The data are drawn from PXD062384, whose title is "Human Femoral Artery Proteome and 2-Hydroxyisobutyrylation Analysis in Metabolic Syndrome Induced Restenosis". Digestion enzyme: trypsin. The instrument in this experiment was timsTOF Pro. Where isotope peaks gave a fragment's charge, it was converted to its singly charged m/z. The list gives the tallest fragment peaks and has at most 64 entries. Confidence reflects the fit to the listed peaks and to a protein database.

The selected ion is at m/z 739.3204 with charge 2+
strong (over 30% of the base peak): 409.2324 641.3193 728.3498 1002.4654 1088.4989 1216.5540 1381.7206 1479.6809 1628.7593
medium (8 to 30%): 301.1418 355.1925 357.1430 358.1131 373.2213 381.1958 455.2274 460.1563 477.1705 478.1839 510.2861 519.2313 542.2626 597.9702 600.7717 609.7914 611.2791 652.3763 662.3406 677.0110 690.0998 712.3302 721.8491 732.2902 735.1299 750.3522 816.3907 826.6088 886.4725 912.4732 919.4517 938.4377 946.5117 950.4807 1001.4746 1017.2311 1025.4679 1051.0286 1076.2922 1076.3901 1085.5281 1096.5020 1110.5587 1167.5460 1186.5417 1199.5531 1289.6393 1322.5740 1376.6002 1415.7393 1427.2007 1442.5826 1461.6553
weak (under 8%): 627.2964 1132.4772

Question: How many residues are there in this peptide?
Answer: Residue count: 12.

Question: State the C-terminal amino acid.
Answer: Residue: arginine (R).

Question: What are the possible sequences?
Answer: TC(cam)QSWSSMTPHR
How sure: near certain
Lower-ranked matches: nothing close

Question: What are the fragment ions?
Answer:
m/z 409.2324: y3
m/z 460.1563: b4-NH3
m/z 477.1705: b4
m/z 510.2861: y4
m/z 641.3193: y5
m/z 728.3498: y6
m/z 732.2902: b6-H2O
m/z 1001.4746: y8
m/z 1088.4989: y9
m/z 1216.5540: y10
m/z 1376.6002: y11

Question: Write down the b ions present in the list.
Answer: b4.